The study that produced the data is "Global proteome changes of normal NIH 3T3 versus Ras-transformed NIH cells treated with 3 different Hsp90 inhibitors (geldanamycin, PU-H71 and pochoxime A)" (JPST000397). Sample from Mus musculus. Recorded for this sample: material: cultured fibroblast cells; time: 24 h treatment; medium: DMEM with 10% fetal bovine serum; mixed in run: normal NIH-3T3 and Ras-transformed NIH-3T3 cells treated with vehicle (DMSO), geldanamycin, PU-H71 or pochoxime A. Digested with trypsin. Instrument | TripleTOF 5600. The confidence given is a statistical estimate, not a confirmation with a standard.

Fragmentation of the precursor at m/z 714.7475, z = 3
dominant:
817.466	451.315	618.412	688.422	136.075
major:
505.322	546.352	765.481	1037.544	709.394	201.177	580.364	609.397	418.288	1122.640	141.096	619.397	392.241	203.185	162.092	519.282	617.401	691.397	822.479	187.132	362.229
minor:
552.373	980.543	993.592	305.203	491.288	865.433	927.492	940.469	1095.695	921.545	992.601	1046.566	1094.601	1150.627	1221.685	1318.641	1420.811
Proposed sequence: (+304.21)-IQAAEYGLAVLEEK(+304.21)
Reliability: confident, 99%
Formula: C83[13C]14H160N22[15N]2O29
Monoisotopic mass: 2141.2193 Da
Mass error: +0.6 ppm
Explained intensity: 51%
Bonds covered: 13 of 13
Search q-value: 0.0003
Species: Mus musculus
Residues whose order the peaks leave open: none
Interpreted peaks:
817.466	b5
451.315	y1
688.422	b4
136.075	immonium Y
546.352	b2
1037.544	b7
709.394	y3
580.364	y2
418.288	b1
1122.640	a8
617.401	b3
691.397	y3-H2O
822.479	y4
980.543	b6
921.545	y5
992.601	y6
1150.627	b8
1221.685	b9